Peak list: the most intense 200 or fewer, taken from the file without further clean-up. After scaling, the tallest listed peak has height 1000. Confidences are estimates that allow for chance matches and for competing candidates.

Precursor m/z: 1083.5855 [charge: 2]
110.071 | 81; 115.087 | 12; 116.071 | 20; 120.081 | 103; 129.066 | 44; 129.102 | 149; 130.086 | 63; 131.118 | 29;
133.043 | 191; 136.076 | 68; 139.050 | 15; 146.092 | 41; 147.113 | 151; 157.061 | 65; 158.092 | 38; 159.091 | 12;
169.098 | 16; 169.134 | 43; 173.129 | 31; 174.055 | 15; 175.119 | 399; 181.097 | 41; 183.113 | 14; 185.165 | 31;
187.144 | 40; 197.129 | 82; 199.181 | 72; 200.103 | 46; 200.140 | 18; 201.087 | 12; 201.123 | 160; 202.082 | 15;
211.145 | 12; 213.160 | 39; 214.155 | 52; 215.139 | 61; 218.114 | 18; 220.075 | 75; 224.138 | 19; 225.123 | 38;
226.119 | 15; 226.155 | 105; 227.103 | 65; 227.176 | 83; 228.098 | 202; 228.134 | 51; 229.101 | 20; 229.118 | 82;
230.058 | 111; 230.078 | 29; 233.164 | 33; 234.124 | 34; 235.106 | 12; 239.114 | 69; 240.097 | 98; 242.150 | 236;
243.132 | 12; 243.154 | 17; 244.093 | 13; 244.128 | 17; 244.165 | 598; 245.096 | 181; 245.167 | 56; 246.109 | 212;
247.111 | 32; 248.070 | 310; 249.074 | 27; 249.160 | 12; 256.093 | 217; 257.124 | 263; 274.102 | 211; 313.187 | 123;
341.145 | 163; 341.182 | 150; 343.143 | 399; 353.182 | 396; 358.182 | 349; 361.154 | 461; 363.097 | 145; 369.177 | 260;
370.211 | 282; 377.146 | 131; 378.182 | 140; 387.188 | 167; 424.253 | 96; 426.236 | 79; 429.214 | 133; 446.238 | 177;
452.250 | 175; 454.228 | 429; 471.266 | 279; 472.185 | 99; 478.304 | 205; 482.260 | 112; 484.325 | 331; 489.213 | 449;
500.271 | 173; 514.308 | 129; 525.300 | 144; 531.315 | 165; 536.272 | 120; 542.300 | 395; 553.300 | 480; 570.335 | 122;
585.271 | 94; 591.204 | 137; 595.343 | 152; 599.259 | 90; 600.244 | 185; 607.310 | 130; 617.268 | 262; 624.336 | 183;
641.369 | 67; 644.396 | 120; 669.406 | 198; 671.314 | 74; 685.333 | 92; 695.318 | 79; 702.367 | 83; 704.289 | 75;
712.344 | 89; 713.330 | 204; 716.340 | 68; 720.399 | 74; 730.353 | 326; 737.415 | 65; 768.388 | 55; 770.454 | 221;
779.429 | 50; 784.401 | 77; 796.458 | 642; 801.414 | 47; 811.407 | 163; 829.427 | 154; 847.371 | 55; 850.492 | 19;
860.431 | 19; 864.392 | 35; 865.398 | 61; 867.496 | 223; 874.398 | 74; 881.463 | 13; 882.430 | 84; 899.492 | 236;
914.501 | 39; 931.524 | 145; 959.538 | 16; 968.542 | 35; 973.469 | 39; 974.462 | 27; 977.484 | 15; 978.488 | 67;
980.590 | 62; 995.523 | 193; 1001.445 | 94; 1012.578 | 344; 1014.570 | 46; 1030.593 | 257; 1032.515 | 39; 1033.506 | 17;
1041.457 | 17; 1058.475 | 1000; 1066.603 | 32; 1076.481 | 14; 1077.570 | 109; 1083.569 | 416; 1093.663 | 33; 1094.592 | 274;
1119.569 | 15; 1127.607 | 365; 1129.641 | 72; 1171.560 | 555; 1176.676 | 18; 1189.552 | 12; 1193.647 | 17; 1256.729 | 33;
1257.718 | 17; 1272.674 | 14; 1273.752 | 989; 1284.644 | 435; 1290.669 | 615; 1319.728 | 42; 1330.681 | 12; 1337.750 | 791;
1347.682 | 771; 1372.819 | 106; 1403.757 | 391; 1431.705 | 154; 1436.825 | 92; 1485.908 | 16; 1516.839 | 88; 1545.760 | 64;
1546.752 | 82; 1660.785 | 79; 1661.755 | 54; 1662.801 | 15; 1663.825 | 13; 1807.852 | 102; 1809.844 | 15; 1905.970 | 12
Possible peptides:
1. C[Carbamidomethyl]SLQQLVPM[Oxidation]LLAPENLVPK: very strong, 99%
Modified residues: carbamidomethylation on C1 and oxidation on M9
Formula: C96H164N24O28S2
Theoretical neutral mass: 2165.1588 Da
Precursor mass error: -1.1 ppm
Matched intensity: 37%
Backbone bonds with an ion: 11 of 18
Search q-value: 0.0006
Stretches of unproven order: C1-S2, P8-M9, P13-V17
Fragment ions:
| m/z | ion |
|---|---|
| 129.102 | y1-H2O |
| 130.086 | y1-NH3 |
| 133.043 | a1 |
| 147.113 | y1 |
| 220.075 | a2 |
| 226.155 | y2-H2O |
| 230.058 | b2-H2O |
| 244.165 | y2 |
| 245.167 | y2 M+1 |
| 248.070 | b2 |
| 249.074 | b2 M+1 |
| 341.145 | internal-PEN |
| 343.143 | b3-H2O |
| 358.182 | internal-PM[Oxidation]L |
| 361.154 | b3 |
| 370.211 | internal-LQQ |
| 424.253 | internal-NLVP |
| 454.228 | internal-PENL |
| 471.266 | internal-PM[Oxidation]LL |
| 472.185 | b4-NH3 |
| 489.213 | b4 |
| 542.300 | internal-PM[Oxidation]LLA |
| 553.300 | internal-PENLV |
| 599.259 | b5-H2O |
| 600.244 | b5-NH3 |
| 617.268 | b5 |
| 712.344 | b6-H2O |
| 713.330 | b6-NH3 |
| 730.353 | b6 |
| 779.429 | y7-NH3 |
| 796.458 | y7 |
| 811.407 | b7-H2O |
| 829.427 | b7 |
| 867.496 | y8 |
| 1093.663 | y10 |
| 1273.752 | y12-CH4SO |
| 1337.750 | y12 |
| 1372.819 | y13-CH4SO |
| 1436.825 | y13 |
| 1485.908 | y14-CH4SO |
| 1905.970 | b17-NH3 |

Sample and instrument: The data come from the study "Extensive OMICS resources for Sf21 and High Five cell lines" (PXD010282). Organisms in this study: Spodoptera frugiperda and Trichoplusia ni. Conditions of this sample: strain: Sf21; material: cells; extract: tryptic peptides, high pH reversed-phase prefractionated; method: MaxQuant Andromeda peak list, HCD FTMS. For digestion, trypsin was used. Where isotope peaks gave a fragment's charge, it was converted to its singly charged m/z.